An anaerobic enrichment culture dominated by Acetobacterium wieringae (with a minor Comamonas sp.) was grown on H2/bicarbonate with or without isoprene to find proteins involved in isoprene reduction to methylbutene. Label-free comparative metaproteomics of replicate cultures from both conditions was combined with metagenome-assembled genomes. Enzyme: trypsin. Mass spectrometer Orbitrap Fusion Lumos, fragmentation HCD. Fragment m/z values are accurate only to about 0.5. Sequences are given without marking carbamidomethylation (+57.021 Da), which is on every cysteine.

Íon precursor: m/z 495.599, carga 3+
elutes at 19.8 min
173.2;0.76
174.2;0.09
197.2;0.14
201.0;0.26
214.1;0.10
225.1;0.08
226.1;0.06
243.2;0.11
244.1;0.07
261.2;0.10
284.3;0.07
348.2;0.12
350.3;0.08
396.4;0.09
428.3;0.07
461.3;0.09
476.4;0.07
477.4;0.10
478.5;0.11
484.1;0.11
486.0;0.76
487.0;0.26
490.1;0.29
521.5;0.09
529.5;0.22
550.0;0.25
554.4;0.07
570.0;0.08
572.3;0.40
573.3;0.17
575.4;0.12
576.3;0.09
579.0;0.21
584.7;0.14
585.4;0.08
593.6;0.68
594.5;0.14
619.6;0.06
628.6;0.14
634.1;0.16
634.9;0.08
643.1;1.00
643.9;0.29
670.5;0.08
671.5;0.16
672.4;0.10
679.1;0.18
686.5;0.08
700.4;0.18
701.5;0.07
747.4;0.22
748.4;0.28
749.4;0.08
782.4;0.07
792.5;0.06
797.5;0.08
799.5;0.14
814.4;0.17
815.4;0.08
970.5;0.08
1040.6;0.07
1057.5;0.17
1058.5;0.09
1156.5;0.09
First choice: KTVVSGNQVSHSNK [very strong]
Mods: none; Chemical formula: C61H105N21O22; Calculated mass: 1483.7743 Da; Intensity explained: 34%
Assigned peaks:
  261.2 y2
  348.2 y3
  572.3 y5
  671.5 y6
  799.5 y7
  970.5 y9
  486.0 y9++
  1057.5 y10
  529.5 y10++
  1156.5 y11
  579.0 y11++
  628.6 y12++
  679.1 y13++
  428.3 b4
  686.5 b7
  814.4 b8
  782.4 y7-NH3
  797.5 b8-NH3
  243.2 y2-H2O or y4++
  573.3 y5 13C
  815.4 b8 13C
  1058.5 y10 13C